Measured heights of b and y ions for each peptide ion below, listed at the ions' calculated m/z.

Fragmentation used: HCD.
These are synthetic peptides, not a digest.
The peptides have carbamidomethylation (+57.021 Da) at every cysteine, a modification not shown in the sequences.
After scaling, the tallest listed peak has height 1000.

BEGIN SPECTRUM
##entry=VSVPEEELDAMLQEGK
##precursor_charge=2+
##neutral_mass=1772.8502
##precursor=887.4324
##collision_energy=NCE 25
#peak_mz	Relative	annotation
147.113	6	y1
187.108	30	b2
204.134	24	y2
286.176	10	b3
333.177	25	y3
383.229	3	b4
461.235	30	y4
512.271	3	b5
574.320	31	y5
641.314	5	b6
705.360	27	y6
744.848	1000	y13^2
770.357	5	b7
776.397	42	y7
794.382	109	y14^2
837.898	2	y15^2
891.424	62	y8
998.468	4	b9
1004.508	40	y9
1069.505	2	b10
1133.551	33	y10
1200.545	2	b11
1262.593	36	y11
1313.629	2	b12
1391.636	16	y12
1441.688	1	b13
1488.689	144	y13
1570.730	2	b14
1587.757	3	y14
1674.789	1	y15
END SPECTRUM

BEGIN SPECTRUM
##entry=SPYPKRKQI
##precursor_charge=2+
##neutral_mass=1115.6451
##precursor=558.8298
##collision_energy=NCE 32
#peak_mz	Relative	annotation
185.092	301	b2
348.155	122	b3
385.256	168	y6^2
466.787	234	y7^2
515.314	155	y8^2
769.504	1000	y6
857.499	72	b7
932.568	334	y7
END SPECTRUM

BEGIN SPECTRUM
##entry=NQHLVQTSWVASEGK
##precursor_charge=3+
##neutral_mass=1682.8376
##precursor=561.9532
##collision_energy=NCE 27
#peak_mz	Relative	annotation
147.113	81	y1
204.134	90	y2
360.693	46	b6^2
388.701	76	y7^2
411.217	54	b7^2
420.209	198	y4
491.246	1000	y5
493.252	84	b4
547.773	81	b9^2
590.314	970	y6
592.320	260	b5
720.379	286	b6
721.375	81	y13^2
776.394	715	y7
821.426	92	b7
863.426	376	y8
908.458	216	b8
964.473	196	y9
END SPECTRUM

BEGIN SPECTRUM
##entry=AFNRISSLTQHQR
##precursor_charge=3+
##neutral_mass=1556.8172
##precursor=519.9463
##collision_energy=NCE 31
#peak_mz	Relative	annotation
175.119	318	y1
219.113	160	b2
220.622	240	y3^2
245.132	68	b4^2
284.651	59	y4^2
301.674	24	b5^2
303.178	424	y2
335.175	435	y5^2
345.190	43	b6^2
388.706	60	b7^2
391.717	85	y6^2
435.233	83	y7^2
440.236	987	y3
445.248	28	b8^2
478.749	63	y8^2
489.257	129	b4
495.772	136	b9^2
535.291	66	y9^2
559.801	27	b10^2
568.295	820	y4
602.341	108	b5
613.342	58	y10^2
628.331	70	b11^2
669.343	1000	y5
670.363	936	y11^2
689.373	195	b6
692.360	65	b12^2
743.897	316	y12^2
776.405	791	b7
782.427	92	y6
869.459	103	y7
889.489	461	b8
956.491	58	y8
990.537	174	b9
1118.595	138	b10
END SPECTRUM

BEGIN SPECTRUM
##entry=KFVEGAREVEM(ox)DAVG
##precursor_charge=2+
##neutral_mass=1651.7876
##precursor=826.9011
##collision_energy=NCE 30
#peak_mz	Relative	annotation
175.108	103	y2
276.171	103	b2
375.239	81	b3
504.282	71	b4
508.780	32	b9^2
573.301	61	b10^2
646.819	89	b11^2
704.332	729	b12^2
739.851	1000	b13^2
788.441	25	b7
789.385	344	b14^2
917.484	35	b8
1016.552	98	b9
1021.462	22	y9
1145.595	85	b10
1149.521	61	y11
1278.563	62	y12
1377.631	44	y13
1407.657	29	b12
END SPECTRUM

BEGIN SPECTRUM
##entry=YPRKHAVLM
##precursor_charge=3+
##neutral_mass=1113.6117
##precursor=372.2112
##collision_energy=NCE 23
#peak_mz	Relative	annotation
150.058	340	y1
261.123	8	b2
263.142	48	y2
341.693	7	b5^2
377.211	33	b6^2
426.746	284	b7^2
427.755	18	y7^2
476.281	98	y8^2
483.288	1000	b8^2
545.319	10	b4
682.378	6	b5
753.415	8	b6
END SPECTRUM

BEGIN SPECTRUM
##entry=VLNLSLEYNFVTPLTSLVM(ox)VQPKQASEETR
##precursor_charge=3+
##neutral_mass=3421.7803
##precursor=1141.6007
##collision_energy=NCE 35
#peak_mz	Relative	annotation
175.119	141	y1
213.160	493	b2
276.167	280	y2
327.203	1000	b3
405.209	125	y3
440.287	134	b4
523.267	43	y9^2
527.319	129	b5
621.284	152	y5
692.321	200	y6
710.348	34	y12^2
769.445	63	b7
816.425	45	y14^2
820.380	168	y7
910.465	68	y16^2
932.509	54	b8
948.474	85	y8
1015.533	191	y18^2
1045.527	818	y9
1046.552	653	b9
1066.057	57	y19^2
1173.586	312	y10
1272.654	166	y11
1419.690	126	y12
1518.758	64	y13
END SPECTRUM